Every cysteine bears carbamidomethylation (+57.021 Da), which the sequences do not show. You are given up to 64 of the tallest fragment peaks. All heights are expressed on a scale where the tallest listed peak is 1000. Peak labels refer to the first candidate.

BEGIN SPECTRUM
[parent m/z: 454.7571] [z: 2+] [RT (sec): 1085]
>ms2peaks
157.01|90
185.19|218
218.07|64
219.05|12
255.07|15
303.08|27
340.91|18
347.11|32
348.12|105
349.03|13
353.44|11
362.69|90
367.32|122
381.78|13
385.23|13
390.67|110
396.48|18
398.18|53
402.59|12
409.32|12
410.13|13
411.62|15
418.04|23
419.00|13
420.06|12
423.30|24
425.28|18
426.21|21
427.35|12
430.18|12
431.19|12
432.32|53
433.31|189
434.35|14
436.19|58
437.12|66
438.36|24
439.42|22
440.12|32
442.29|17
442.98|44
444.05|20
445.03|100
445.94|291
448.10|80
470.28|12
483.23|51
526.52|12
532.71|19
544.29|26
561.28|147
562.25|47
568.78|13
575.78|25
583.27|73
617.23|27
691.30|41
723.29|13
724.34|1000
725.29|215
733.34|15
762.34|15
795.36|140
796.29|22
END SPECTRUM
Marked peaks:
  724.34 y6
  445.94 precursor-H2O++
  185.19 b2
  725.29 y6 isotope
  561.28 y5
  795.36 y7
  348.12 b3
  157.01 a2
  362.69 y6++
  448.10 y4
  218.07 y2
  398.18 y7++
  562.25 b5
  691.30 b6
  347.11 y3
  796.29 y7 isotope
ID: IAYLTEAK (99%)
PTMs: none; Theoretical neutral mass: 907.5015 Da; Error: -2.0 ppm; Matched intensity: 64%; Cleavages seen: 6 of 7; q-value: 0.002; From protein: Cholera enterotoxin subunit B (ctxB, P01556); Position in protein: 95-102; Organism: Vibrio cholerae; Residues the ladder does not order: A7-K8

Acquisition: Organism: Vibrio cholerae. The study asks how the rhomboid-like protease rhombosortase (RssP) affects the release of GlyGly-CTERM proteins such as the serine protease VesB by Vibrio cholerae. Culture supernatants of wild type and an rssP::kan insertion mutant grown in LB were pooled from three experiments, separated by SDS-PAGE into ten gel segments and compared by spectral counting. Proteolysis: trypsin. MS/MS acquired on LTQ Orbitrap Velos. Fragment tolerance: 0.5 m/z.